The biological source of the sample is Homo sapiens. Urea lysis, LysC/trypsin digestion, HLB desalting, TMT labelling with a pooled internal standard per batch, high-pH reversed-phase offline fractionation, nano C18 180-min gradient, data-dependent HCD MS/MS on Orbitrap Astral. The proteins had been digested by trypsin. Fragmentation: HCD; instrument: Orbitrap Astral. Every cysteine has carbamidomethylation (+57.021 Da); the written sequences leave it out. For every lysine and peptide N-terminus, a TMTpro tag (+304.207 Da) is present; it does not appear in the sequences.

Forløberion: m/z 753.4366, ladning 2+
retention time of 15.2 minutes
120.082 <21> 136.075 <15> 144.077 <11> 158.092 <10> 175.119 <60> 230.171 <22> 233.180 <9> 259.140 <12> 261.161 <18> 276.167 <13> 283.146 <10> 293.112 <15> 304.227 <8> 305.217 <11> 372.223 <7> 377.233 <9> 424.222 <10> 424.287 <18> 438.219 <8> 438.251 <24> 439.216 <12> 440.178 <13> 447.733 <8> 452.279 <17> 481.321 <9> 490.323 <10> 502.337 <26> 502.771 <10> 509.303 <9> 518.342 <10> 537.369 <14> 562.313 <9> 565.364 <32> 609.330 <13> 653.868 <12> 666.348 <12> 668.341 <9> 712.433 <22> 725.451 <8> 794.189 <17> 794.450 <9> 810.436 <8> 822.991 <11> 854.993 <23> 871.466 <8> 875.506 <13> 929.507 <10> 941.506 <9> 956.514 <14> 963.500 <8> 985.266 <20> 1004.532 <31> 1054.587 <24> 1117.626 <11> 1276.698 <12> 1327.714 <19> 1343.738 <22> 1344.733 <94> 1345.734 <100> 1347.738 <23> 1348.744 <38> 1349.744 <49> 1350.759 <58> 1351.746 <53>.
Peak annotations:
  175.119 y1 +R
  276.167 y2 +T
  502.337 y4 +LL
  794.450 y6 +YE
  941.506 y7 +F
  1054.587 y8 +I
  452.279 b1 +F
  565.364 b2 +I
  712.433 b3 +F
  875.506 b4 +Y
  1004.532 b5 +E
  1117.626 b6 +L
  158.092 y1-NH3
  259.140 y2-NH3
  372.223 y3-NH3
  424.287 a1
  537.369 a2
  424.222 internal IFY
  440.178 internal FYE
  120.082 imm. F
  136.075 imm. Y
Likeliest peptide: FIFYELLTR
Confidence: 99%
Modifications: only the fixed ones; Formula: C68[13C]7H113N13[15N]2O17; Mass error: -1.9 ppm; Bonds covered: 8 of 8; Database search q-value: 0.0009; Organism: Homo sapiens; Residues whose order the peaks leave open: none